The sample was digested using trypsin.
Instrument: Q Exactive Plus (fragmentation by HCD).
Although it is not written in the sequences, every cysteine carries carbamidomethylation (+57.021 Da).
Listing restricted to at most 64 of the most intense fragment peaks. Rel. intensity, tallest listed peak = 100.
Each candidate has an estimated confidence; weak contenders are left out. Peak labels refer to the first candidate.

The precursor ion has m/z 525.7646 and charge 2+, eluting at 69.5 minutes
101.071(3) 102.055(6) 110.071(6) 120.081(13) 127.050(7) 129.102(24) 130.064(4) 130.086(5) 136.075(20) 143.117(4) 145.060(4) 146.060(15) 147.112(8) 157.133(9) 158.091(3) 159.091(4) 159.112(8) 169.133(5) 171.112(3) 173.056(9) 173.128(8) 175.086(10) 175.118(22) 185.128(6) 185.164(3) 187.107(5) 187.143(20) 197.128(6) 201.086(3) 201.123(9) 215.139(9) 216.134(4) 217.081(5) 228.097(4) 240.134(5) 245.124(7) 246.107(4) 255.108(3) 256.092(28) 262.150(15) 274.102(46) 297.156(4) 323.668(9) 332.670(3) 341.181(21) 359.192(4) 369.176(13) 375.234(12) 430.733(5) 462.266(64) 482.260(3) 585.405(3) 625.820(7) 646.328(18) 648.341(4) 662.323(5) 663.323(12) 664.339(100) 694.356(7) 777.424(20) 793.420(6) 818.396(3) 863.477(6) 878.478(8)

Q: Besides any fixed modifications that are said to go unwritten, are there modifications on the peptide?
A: Yes. Modification list: oxidation on W5.

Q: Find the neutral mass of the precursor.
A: Take the m/z, subtract 1.00728, multiply what remains by 2, and you get 1049.515 Da.

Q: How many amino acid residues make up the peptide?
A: Peptide length = 9 residues.

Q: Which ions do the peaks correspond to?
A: 145.060 -> a2, 158.091 -> y1-NH3, 159.091 -> imm W, 173.056 -> b2, 173.128 -> internal-SI-CO, 175.118 -> y1, 187.143 -> internal-TL-CO, 197.128 -> internal-TL-H2O, 201.123 -> internal-SI, 215.139 -> internal-TL, 217.081 -> internal-DT, 245.124 -> y2-NH3, 246.107 -> a3, 256.092 -> b3-H2O, 262.150 -> y2, 274.102 -> b3, 323.668 -> y5-H2O++, 332.670 -> y5++, 369.176 -> b4-H2O, 375.234 -> y3, 430.733 -> y7-H2O++, 462.266 -> y4, 646.328 -> y5-H2O, 664.339 -> y5, 777.424 -> y6, 878.478 -> y7

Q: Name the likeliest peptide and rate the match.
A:
  GDTLW[+15.9949]SISR 0.90

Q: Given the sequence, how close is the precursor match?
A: By calculation the m/z is 525.7644, which means an error of +0.5 ppm.

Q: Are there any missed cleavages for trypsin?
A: The peptide contains none.

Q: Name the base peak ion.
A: m/z 664.339, ion y5, the last 5 residues (WSISR), charge 1+.

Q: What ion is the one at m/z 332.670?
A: That's y5++ at m/z 332.670, in other words the last 5 residues (WSISR), charge 2+.